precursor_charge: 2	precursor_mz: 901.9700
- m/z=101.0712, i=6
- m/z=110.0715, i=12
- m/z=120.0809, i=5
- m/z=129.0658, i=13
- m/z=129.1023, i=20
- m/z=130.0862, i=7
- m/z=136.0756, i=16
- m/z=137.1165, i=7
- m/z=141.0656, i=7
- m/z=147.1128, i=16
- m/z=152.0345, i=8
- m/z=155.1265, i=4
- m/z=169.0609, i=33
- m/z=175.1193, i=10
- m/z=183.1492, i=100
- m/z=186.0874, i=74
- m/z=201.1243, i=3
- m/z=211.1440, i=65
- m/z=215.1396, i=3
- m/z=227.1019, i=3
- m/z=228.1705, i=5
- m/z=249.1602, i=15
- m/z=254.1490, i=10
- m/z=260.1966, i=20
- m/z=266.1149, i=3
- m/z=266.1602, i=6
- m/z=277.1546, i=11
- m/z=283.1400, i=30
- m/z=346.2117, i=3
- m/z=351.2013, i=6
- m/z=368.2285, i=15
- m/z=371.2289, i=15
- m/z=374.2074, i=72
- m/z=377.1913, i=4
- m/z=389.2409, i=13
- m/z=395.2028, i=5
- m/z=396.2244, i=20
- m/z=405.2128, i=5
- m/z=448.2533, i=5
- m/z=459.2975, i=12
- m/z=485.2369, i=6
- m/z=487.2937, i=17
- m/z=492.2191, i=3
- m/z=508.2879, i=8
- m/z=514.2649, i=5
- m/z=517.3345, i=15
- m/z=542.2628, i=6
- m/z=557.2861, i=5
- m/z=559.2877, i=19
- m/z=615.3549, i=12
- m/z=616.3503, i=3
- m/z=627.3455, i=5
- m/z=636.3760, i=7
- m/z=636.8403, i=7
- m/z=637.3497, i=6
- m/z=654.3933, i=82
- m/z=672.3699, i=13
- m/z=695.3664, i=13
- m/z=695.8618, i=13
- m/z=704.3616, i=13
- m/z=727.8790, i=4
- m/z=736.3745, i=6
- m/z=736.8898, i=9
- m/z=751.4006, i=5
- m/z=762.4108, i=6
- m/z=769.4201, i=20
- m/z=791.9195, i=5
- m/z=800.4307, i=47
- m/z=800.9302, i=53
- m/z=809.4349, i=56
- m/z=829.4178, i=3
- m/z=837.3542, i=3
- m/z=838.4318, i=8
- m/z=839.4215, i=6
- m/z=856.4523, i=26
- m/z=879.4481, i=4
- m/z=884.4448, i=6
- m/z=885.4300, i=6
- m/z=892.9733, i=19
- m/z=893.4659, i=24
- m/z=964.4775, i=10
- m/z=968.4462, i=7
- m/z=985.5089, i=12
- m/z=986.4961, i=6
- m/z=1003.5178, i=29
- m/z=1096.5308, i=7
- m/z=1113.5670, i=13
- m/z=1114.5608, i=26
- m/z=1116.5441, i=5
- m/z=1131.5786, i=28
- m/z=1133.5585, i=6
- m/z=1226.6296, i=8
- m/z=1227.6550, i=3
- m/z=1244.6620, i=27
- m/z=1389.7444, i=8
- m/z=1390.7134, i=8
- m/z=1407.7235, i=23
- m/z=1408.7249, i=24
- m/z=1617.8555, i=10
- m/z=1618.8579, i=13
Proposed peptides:
#1 GQPIYIQFSN(deam)HKELK: 99%
Modified residues: deamidation on N10; Theoretical neutral mass: 1801.9363 Da; Precursor error: -6.0 ppm; Residues whose order the peaks leave open: G1-Q2
Peak labels: 147.1128 [y1], 260.1966 [y2], 389.2409 [y3], 517.3345 [y4], 654.3933 [y5], 769.4201 [y6], 856.4523 [y7], 1003.5178 [y8], 1131.5786 [y9], 1244.6620 [y10], 1407.7235 [y11], 704.3616 [y11 2+], 1617.8555 [y13], 809.4349 [y13 2+], 186.0874 [b2], 283.1400 [b3], 396.2244 [b4], 559.2877 [b5], 672.3699 [b6], 800.4307 [b7], 129.1023 [y1-H2O], 130.0862 [y1-NH3], 371.2289 [y3-H2O], 636.3760 [y5-H2O], 839.4215 [y7-NH3], 985.5089 [y8-H2O], 986.4961 [y8-NH3], 1113.5670 [y9-H2O], 1114.5608 [y9-NH3], 557.2861 [y9-H2O 2+], 695.3664 [y11-H2O 2+], 169.0609 [b2-NH3], 266.1149 [b3-NH3], 542.2628 [b5-NH3], 368.2285 [a4], 892.9733 [parent-H2O 2+], 893.4659 [parent-NH3 2+], 183.1492 [internal PI-CO], 211.1440 [internal PI], 249.1602 [internal IY-CO], 266.1602 [internal HK], 277.1546 [internal IY], 374.2074 [internal PIY], 377.1913 [internal HKE-H2O], 395.2028 [internal HKE], 405.2128 [internal YIQ], 487.2937 [internal PIYI], 508.2879 [internal HKEL], 101.0712 [immonium Q], 110.0715 [immonium H], 120.0809 [immonium F], 136.0756 [immonium Y], 695.8618 [y11-H2O 2+ 13C], 1408.7249 [y11 13C], 1618.8579 [y13 13C]

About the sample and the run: The specimen is from Homo sapiens. Sample conditions: material: prostate tissue, formalin-fixed paraffin-embedded; method: Super-SILAC spike-in standard, SAX fractionation, Q Exactive; extract: whole cell protein extract, FASP digest. The protease here was trypsin. The method of fragmentation was HCD.